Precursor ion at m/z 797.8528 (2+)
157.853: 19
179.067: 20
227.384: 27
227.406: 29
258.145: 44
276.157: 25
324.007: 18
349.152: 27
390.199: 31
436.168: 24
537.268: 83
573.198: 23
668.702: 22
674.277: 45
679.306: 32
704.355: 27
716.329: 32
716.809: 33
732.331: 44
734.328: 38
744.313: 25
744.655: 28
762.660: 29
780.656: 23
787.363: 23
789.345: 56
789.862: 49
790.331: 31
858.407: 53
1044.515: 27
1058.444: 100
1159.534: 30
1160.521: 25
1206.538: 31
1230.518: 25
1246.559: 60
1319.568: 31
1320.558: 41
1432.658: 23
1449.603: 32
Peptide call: YGQSDSVAIDFNEK plus a sodium ion in place of a proton (+21.982 Da), site not determined
Est. probability: 0.90
Source protein: Transcription termination/antitermination protein NusA (nusA, A0A0H2ZL13)
Location: 39-52
Taxon: Streptococcus pneumoniae
Annotated peaks: 258.145 is y2-H2O; 276.157 is y2; 349.152 is b3; 390.199 is y3; 537.268 is y4; 674.277 is y5; 679.306 is y12-NH3(2+); 716.329 is y13(2+); 787.363 is y6; 789.345 is precursor-NH3(2+); 790.331 is b8-H2O; 858.407 is y7; 1044.515 is y9; 1058.444 is b10; 1159.534 is y10; 1246.559 is y11; 1319.568 is b12

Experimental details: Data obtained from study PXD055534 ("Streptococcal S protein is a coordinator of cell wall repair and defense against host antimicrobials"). Source organism: Streptococcus pneumoniae D39. Sample details: strain: D39; material: cell lysate; medium: C+Y medium; time: exponential phase (OD600 0.2); extract: GFP-Trap pull-down. The protease used was trypsin. Recorded on Orbitrap Exploris 480.